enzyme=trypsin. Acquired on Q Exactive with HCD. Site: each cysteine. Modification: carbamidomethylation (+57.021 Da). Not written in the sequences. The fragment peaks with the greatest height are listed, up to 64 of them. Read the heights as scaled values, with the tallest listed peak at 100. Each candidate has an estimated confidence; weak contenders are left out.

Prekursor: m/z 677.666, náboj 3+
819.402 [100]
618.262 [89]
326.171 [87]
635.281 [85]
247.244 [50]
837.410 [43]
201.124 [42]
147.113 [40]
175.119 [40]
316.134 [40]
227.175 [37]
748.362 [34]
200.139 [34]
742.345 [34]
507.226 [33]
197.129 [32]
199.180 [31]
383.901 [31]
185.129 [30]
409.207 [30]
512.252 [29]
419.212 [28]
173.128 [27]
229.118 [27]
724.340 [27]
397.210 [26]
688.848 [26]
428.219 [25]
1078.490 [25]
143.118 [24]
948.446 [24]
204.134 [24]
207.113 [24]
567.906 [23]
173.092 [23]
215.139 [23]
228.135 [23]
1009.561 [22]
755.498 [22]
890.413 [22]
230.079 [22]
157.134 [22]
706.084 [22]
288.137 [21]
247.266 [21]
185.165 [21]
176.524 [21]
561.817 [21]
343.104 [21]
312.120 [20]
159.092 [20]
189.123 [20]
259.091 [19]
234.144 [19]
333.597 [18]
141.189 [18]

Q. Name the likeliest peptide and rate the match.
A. {"(ac)-ICPVETLVEEAIQCAEK": "high, 90%"}

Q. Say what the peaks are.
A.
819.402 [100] y7
618.262 [89] y5-17
326.171 [87] int. PVE
635.281 [85] y5
247.244 [50] ?
837.410 [43] b7-18
201.124 [42] ?
147.113 [40] y1
175.119 [40] ?
316.134 [40] b2
227.175 [37] ?
748.362 [34] y6
200.139 [34] ?
742.345 [34] b6
507.226 [33] y4
197.129 [32] ?
199.180 [31] ?
383.901 [31] ?
185.129 [30] ?
409.207 [30] ?
512.252 [29] b4
419.212 [28] ?
173.128 [27] ?
229.118 [27] ?
724.340 [27] b6-18
397.210 [26] ?
688.848 [26] ?
428.219 [25] ?
1078.490 [25] ?
143.118 [24] ?
948.446 [24] y8
204.134 [24] ?
207.113 [24] ?
567.906 [23] ?
173.092 [23] ?
215.139 [23] ?
228.135 [23] ?
1009.561 [22] ?
755.498 [22] ?
890.413 [22] ?
230.079 [22] ?
157.134 [22] ?
706.084 [22] ?
288.137 [21] a2
247.266 [21] ?
185.165 [21] ?
176.524 [21] ?
561.817 [21] ?
343.104 [21] ?
312.120 [20] ?
159.092 [20] ?
189.123 [20] ?
259.091 [19] ?
234.144 [19] ?
333.597 [18] ?
141.189 [18] ?

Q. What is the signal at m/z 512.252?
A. You are looking at b4 at m/z 512.252, which corresponds to the first 4 residues (ICPV), charge 1+.

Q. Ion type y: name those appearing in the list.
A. y1, y4, y5, y6, y7 and y8.